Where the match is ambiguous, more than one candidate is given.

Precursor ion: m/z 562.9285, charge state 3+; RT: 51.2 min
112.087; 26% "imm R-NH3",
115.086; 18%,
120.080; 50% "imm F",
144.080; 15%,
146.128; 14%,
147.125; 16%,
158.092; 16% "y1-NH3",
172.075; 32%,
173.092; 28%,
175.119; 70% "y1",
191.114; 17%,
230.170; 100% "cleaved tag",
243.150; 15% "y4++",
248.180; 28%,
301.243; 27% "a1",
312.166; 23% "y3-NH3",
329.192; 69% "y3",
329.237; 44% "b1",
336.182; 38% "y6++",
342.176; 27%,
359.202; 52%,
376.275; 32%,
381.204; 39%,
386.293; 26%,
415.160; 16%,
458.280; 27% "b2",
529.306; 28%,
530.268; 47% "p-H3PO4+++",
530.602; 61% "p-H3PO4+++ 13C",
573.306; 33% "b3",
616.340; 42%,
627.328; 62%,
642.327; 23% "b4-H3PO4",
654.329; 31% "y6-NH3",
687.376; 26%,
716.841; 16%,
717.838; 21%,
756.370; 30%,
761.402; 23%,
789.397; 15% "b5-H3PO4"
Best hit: (tmt)-VEDS(ph)FEGERPGR
How sure: almost certain
Molecular formula: C65[13C]4H109N19[15N]O27P
Share of listed intensity explained: 54%
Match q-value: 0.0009
Protein match: BEN domain-containing protein 3 (BEND3, Q5T5X7)
Organism: Homo sapiens
Measured neutral mass: 1685.764 Da
Order not fixed by the main ion series: S4-E6, G7-E8, P10-G11

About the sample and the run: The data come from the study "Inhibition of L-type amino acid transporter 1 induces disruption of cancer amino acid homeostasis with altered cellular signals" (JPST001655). The sample was prepared from Homo sapiens. Experimental condition: material: biliary tract cancer cells; strain: KKU-100; time: 15 min; extract: Fe(III)-IMAC phosphopeptide enrichment. Proteins were cut into peptides with trypsin. Instrument = Q Exactive.